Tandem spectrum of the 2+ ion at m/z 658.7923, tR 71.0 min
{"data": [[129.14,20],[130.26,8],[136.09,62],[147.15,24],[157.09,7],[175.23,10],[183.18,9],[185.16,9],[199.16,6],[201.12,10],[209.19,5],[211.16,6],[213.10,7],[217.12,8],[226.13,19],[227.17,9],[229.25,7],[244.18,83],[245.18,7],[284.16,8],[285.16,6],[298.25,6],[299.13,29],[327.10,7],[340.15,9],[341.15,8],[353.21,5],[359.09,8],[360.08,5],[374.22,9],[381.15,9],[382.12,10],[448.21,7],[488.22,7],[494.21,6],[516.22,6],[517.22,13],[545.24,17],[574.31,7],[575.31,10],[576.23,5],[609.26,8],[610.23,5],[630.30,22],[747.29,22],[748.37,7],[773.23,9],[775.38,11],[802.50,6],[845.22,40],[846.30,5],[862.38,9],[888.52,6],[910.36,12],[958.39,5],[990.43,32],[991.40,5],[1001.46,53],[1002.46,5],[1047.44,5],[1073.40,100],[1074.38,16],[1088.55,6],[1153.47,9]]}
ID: YYSFFDLDPK, carrying a sodium ion in place of a proton (+21.982 Da) at an undetermined site, probability 0.90
From protein: Fermitin family homolog 3 (FERMT3, Q86UX7); Protein positions: 253-262; Measured neutral mass: 1315.570 Da
Assignments: y1-H2O 129.14, y1 147.15, y2-H2O 226.13, y2 244.18, a2 299.13, b2 327.10, y3 359.09, y5 609.26, b6 845.22, b6 iso1 846.30, b7 958.39, y8 990.43, y8 iso1 991.40, b8 1073.40, b8 iso1 1074.38, y9 1153.47

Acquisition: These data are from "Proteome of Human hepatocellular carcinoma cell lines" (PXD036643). The origin of the sample is Homo sapiens. Conditions of this sample: run type: fraction series; strain: HCCLM3; material: cultured cells; health: hepatocellular carcinoma; medium: DMEM with 10% fetal bovine serum; extract: whole-cell lysate tryptic peptides, high-pH reversed-phase fractionated; fraction: 5. The peptides result from digestion with trypsin. Spectra from Q Exactive HF, fragmentation method HCD. The fragment scans are low resolution (about ±0.5 m/z).